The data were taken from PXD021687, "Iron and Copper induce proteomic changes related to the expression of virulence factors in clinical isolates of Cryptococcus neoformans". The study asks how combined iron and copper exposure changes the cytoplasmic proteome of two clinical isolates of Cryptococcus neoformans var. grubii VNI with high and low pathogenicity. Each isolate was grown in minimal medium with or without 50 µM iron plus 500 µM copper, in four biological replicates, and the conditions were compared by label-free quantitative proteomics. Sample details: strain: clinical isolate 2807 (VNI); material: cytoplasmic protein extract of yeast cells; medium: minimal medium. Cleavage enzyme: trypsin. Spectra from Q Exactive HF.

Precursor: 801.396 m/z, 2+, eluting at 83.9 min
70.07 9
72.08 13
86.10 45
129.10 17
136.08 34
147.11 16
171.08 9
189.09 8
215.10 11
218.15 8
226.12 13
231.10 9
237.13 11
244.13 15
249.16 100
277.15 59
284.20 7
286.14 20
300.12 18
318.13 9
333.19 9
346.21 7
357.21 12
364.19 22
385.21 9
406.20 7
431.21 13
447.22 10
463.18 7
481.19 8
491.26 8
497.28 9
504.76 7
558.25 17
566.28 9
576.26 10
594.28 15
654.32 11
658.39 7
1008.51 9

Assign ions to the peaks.
70.07: imm. P | 86.10: imm. L/I | 129.10: y1-H2O | 136.08: imm. Y | 147.11: y1 | 171.08: internal-ST-H2O | 189.09: internal-ST | 231.10: internal-TE | 249.16: a2 | 277.15: b2 | 300.12: internal-STE-H2O | 318.13: internal-STE | 333.19: y2 | 364.19: b3 | 447.22: b4-H2O | 481.19: internal-YSTE | 491.26: y4 | 504.76: y9++ | 566.28: a5 | 576.26: b5-H2O | 594.28: b5 | 654.32: y5 | 1008.51: y9

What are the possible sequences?
LYSTEPSGIYSAWK (99%)

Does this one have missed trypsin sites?
It has none.

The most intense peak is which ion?
You are looking at a2 at m/z 249.16, which corresponds to the first 2 residues (LY), charge 1+, minus CO.